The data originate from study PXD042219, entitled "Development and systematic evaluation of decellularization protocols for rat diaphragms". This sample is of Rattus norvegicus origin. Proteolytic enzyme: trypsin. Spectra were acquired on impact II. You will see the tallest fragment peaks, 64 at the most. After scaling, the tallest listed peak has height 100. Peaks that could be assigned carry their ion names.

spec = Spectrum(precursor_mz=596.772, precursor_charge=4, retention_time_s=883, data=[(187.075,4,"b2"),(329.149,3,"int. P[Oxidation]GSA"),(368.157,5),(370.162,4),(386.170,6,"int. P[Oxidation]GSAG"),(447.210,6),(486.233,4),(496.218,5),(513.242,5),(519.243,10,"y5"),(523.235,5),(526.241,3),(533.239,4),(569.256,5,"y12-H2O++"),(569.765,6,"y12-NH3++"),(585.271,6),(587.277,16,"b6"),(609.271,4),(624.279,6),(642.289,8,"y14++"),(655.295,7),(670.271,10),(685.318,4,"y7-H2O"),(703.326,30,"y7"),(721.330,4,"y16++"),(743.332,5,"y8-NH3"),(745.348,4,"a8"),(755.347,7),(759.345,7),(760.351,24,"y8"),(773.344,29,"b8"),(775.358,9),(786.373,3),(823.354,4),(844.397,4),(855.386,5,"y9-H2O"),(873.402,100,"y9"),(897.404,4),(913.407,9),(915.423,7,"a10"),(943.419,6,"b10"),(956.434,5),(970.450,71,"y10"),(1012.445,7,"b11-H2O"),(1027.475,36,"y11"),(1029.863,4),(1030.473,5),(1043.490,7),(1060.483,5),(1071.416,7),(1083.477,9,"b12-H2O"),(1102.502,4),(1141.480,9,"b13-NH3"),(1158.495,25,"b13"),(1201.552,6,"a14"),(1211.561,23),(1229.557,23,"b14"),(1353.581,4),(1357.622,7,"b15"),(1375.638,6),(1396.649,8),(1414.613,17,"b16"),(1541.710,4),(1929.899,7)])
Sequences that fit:
1. GETGNKGEP[Oxidation]GSAGAQGPP[Oxidation]GPSGEEGK - 75%